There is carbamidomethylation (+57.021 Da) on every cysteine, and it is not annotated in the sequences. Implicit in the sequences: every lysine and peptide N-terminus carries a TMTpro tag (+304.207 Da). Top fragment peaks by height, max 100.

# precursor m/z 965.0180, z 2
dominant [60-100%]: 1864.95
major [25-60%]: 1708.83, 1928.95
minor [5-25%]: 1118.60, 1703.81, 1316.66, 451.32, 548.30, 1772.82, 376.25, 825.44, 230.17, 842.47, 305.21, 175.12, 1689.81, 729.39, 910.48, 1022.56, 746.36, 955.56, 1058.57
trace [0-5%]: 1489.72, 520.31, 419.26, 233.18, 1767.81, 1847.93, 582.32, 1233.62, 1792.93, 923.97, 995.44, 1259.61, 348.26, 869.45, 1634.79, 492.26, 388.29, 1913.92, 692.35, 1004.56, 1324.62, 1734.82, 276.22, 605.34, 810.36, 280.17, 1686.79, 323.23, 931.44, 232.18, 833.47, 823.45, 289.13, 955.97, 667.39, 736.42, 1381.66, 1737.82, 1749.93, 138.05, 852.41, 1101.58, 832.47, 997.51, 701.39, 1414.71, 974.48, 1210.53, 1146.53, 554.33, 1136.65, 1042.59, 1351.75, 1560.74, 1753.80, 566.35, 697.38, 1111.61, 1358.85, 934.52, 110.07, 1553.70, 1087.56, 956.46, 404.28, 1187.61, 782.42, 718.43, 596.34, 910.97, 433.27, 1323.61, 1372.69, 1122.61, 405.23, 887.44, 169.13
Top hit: NYFLLSSSM(+15.99)DK
How sure: probable, 90%
Could also be: none close
Molecular formula: C74[13C]14H139N15[15N]4O26S
Share of listed intensity explained: 16%
Backbone bonds with an ion: 8 of 10
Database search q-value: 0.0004
Protein match: WD repeat-containing protein 44 (WDR44, A0A9F5IXM8)
Residues the ladder does not order: S7-M9
Labelled peaks:
* 451.32 = y1
* 825.44 = b4-NH3
* 842.47 = b4
* 305.21 = whole tag
* 729.39 = b3
* 910.48 = y6-CH4SO
* 955.56 = b5
* 419.26 = b1
* 582.32 = b2
* 823.45 = y5-CH4SO
* 736.42 = y4-CH4SO
* 701.39 = a3
* 1414.71 = b10-CH4SO
* 974.48 = y6
* 554.33 = a2
* 1136.65 = y8-CH4SO
* 1042.59 = b6
* 566.35 = y2
* 1111.61 = b7-H2O
* 1087.56 = y7
* 956.46 = y6-H2O
* 887.44 = y5

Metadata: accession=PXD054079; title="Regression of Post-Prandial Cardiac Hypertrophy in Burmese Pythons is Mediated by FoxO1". The sample material stems from Python bivittatus. Recorded for this sample: material: heart ventricle tissue; mixed: pooled feeding timepoints (TMT multiplex). For digestion, trypsin was used. Which instrument? Q Exactive HF-X. The peak lists were processed by MaxQuant, which moves fragments of known charge to their 1+ m/z.